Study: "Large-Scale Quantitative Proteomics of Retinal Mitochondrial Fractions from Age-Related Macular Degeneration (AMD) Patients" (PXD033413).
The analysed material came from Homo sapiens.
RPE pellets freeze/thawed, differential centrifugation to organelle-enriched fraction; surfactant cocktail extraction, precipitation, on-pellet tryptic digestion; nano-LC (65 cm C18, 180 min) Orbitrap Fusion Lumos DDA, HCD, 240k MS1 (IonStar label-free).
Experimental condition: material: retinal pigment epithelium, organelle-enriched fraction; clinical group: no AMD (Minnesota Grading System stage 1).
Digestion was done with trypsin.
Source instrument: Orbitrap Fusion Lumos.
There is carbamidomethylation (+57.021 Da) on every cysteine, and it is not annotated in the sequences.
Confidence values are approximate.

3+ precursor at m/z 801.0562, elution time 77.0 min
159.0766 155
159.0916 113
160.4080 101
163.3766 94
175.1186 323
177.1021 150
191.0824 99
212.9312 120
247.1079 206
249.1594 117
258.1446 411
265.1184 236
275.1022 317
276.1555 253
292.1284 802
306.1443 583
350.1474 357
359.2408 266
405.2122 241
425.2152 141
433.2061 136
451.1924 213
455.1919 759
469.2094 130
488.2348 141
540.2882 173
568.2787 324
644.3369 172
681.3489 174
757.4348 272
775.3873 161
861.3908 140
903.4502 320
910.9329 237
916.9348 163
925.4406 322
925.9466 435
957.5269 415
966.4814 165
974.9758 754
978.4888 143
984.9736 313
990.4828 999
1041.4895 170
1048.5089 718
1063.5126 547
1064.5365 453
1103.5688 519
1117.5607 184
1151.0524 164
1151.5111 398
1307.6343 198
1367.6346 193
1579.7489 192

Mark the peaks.
276.16 -> y(2); 488.23 -> y(4); 644.34 -> y(5); 757.43 -> y(6); 957.53 -> y(8); 1117.56 -> y(9); 1579.75 -> y(13); 925.44 -> y(15)²⁺; 974.98 -> y(16)²⁺; 1048.51 -> y(17)²⁺; 159.08 -> b(2); 306.14 -> b(3); 1063.51 -> b(18)²⁺; 258.14 -> y(2)-H2O; 916.93 -> y(15)-NH3²⁺; 966.48 -> y(16)-NH3²⁺; 925.95 -> y(15)²⁺+i

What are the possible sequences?
TGFFVNRPDSYCSILRPDEK
Posterior probability: 99%

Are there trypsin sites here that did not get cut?
No missed sites.

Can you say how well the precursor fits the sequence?
With a calculated m/z of 801.0584, the error comes to -2.7 ppm.

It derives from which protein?
Polyphosphoinositide phosphatase (FIG4, Q92562), residues 444 to 463.

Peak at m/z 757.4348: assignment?
m/z 757.4348 is due to y(6), that is, the last 6 residues (LRPDEK), charge 1+.